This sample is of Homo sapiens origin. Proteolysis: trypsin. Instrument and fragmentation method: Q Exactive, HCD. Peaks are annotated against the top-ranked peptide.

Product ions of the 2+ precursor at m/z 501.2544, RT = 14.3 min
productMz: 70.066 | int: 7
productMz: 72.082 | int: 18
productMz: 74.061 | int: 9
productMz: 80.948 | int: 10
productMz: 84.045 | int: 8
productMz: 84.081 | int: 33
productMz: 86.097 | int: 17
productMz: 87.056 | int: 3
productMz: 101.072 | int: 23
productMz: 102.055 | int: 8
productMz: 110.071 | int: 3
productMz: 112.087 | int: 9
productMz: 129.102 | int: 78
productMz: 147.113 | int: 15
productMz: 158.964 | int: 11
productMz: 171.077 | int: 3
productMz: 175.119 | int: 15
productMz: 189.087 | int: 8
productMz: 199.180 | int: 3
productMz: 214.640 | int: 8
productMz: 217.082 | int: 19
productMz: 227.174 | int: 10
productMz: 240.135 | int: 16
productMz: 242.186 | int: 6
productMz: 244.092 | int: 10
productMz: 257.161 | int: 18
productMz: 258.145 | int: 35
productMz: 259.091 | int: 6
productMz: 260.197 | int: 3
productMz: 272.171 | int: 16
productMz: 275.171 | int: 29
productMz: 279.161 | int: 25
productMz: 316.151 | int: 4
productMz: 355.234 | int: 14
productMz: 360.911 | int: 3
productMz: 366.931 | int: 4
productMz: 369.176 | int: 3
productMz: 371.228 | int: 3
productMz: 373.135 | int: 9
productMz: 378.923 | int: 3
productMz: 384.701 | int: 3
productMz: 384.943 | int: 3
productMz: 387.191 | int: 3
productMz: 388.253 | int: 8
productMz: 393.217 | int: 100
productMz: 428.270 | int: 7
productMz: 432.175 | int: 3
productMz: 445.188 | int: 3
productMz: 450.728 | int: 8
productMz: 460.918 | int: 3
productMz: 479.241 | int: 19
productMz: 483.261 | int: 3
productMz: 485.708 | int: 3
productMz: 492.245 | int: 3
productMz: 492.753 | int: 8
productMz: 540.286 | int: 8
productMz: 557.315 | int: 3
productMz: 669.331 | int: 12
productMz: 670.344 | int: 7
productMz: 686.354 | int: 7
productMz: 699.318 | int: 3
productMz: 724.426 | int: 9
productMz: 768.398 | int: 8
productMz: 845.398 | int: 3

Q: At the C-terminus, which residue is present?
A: R (arginine).

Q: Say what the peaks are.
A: [(175.12, "y1"), (272.17, "y2"), (428.27, "y3"), (557.32, "y4"), (279.16, "y4^2"), (686.35, "y5"), (393.22, "y6^2"), (450.73, "y7^2"), (217.08, "b2"), (316.15, "b3"), (445.19, "b4"), (540.29, "y4-NH3"), (669.33, "y5-NH3"), (768.40, "y6-NH3"), (384.70, "y6-NH3^2"), (74.06, "a1"), (189.09, "a2"), (492.25, "parent-H2O^2"), (70.07, "imm. P"), (72.08, "imm. V"), (84.05, "imm. E-H2O"), (102.06, "imm. E"), (112.09, "imm. R-NH3")]

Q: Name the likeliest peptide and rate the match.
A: TDVEERPR
Estimated confidence: 0.99

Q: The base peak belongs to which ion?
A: The signal at m/z 393.217 corresponds to y6^2, namely the last 6 residues (VEERPR), charge 2+.

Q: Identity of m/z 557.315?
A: The ion at m/z 557.315 is y4, corresponding to the last 4 residues (ERPR), charge 1+.

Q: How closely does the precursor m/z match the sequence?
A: m/z calculated: 501.2542. Resulting error: +0.5 ppm.

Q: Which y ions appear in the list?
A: y1, y2, y3, y4, y5, y6 and y7.